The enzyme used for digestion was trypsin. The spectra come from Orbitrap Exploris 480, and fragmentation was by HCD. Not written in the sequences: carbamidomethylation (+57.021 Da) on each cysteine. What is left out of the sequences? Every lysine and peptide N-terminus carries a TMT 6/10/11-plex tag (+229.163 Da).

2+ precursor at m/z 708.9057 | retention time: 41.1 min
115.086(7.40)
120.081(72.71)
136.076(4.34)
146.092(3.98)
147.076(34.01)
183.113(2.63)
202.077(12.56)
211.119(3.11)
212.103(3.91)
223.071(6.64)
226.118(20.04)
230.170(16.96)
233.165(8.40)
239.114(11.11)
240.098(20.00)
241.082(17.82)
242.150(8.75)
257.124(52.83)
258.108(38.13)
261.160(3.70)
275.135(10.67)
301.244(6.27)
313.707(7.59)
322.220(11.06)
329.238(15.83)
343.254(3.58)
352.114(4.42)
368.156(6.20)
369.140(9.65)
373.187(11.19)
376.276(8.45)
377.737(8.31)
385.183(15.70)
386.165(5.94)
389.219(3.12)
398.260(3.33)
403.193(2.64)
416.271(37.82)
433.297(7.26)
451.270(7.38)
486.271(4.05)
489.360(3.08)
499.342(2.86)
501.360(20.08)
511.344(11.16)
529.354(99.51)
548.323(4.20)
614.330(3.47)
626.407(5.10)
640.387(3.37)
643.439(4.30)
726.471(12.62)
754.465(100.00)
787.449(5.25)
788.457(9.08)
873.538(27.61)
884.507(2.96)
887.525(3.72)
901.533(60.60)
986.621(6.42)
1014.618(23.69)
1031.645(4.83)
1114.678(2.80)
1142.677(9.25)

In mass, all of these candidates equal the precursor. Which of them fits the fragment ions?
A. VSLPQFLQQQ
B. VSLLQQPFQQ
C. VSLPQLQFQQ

A: VSLPQFLQQQ. Matched fragment ions of the b and y series: 11 for A, 6 for B and 8 for C.

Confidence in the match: 0.99
Peak labels: 120.081: imm F; 147.076: y1; 226.118: int(PQ); 230.170: intact tag; 233.165: int(FL-CO); 242.150: int(LQ); 257.124: y2-H2O; 258.108: y2-NH3; 261.160: int(FL); 275.135: y2; 301.244: a1; 329.238: b1; 373.187: int(PQF); 385.183: y3-H2O; 386.165: y3-NH3; 389.219: int(QFL); 398.260: b2-H2O; 403.193: y3; 416.271: b2; 486.271: int(LPQF); 501.360: a3; 511.344: b3-H2O; 529.354: b3; 614.330: int(PQFLQ); 626.407: b4; 726.471: a5; 754.465: b5; 873.538: a6; 884.507: b6-NH3; 901.533: b6; 986.621: a7; 1014.618: b7; 1114.678: a8; 1142.677: b8